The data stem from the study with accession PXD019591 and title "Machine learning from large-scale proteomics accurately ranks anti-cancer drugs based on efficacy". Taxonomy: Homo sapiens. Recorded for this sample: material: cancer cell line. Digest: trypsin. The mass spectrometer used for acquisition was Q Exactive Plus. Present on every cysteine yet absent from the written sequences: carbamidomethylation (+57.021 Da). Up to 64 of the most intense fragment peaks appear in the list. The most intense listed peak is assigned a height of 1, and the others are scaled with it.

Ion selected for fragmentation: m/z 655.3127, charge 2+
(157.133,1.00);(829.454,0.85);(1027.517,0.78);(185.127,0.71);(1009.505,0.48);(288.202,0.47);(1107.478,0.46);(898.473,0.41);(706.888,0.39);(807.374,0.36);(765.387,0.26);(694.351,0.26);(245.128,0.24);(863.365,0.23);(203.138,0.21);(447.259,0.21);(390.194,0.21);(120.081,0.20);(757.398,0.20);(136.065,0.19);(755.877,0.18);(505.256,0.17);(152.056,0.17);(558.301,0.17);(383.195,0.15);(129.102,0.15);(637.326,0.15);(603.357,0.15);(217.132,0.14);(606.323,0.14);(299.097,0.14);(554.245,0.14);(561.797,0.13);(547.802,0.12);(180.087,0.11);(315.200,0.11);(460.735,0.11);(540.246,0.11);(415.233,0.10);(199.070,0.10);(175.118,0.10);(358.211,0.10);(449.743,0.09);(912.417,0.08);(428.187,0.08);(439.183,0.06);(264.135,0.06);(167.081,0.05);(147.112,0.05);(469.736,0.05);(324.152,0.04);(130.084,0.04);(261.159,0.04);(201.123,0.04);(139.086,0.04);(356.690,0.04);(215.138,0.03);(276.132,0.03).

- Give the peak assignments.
  120.08 -> imm F; 157.13 -> a2+; 185.13 -> b2+; 203.14 -> y2+; 217.13 -> internal-PF-CO; 245.13 -> internal-PF; 261.16 -> internal-FL; 358.21 -> internal-PFL; 383.20 -> b4-H3PO4+; 415.23 -> y7++; 447.26 -> y4+; 449.74 -> y8-H3PO4++; 505.26 -> b9-H3PO4++; 554.25 -> b9++; 561.80 -> b10-H3PO4++; 603.36 -> y5+; 606.32 -> prec-H3PO4++; 765.39 -> b7-H3PO4+; 829.45 -> y7+; 863.37 -> b7+; 898.47 -> y8-H3PO4+; 1009.51 -> b9-H3PO4+; 1027.52 -> y9-H3PO4+; 1107.48 -> b9+

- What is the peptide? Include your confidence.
  ALES[Phospho]PERPFLA, almost certain, 99%

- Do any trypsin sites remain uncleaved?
  None were missed.

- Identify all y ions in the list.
  y2, y4, y5 and y7.